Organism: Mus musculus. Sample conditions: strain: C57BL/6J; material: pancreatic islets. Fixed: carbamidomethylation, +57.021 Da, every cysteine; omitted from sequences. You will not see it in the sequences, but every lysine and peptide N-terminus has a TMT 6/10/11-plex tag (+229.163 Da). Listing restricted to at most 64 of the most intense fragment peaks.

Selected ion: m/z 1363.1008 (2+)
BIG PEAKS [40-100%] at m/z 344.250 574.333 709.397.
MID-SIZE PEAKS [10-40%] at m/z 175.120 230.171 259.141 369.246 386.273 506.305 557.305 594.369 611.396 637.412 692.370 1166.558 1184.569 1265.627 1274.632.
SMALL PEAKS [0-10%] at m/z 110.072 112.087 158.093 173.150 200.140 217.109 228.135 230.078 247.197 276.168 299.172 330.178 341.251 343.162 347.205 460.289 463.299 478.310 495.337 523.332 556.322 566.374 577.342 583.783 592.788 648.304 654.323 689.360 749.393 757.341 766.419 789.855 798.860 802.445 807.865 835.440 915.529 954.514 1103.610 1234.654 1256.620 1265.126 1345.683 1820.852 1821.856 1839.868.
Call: RHADGS[Phospho]FSDEMS[Phospho]TILDNLATR
How sure: 0.30
Other contenders: RHADGS[Phospho]FSDEMST[Phospho]ILDNLATR (confidence 0.25); RHADGSFS[Phospho]DEMS[Phospho]TILDNLATR (confidence 0.25); RHADGSFS[Phospho]DEMST[Phospho]ILDNLATR (confidence 0.20)
Ion assignments under the best match: 175.120 is y1; 276.168 is y2; 347.205 is y3; 460.289 is y4; 574.333 is y5; 689.360 is y6; 802.445 is y7; 915.529 is y8; 386.273 is b1; 523.332 is b2; 594.369 is b3; 709.397 is b4; 766.419 is b5; 158.093 is y1-NH3; 259.141 is y2-NH3; 330.178 is y3-NH3; 556.322 is y5-H2O; 557.305 is y5-NH3; 1166.558 is y10-NH3; 583.783 is y10-NH3^2; 1345.683 is y12-H3PO4; 506.305 is b2-NH3; 577.342 is b3-NH3; 692.370 is b4-NH3; 749.393 is b5-NH3; 835.440 is b6-H3PO4; 1184.569 is b9-H3PO4; 495.337 is a2; 566.374 is a3; 200.140 is internal-NL-CO; 228.135 is internal-NL; 230.078 is internal-DN; 299.172 is internal-NLA; 343.162 is internal-LDN; 110.072 is H immonium; 112.087 is R-NH3 immonium; 230.171 is tag ion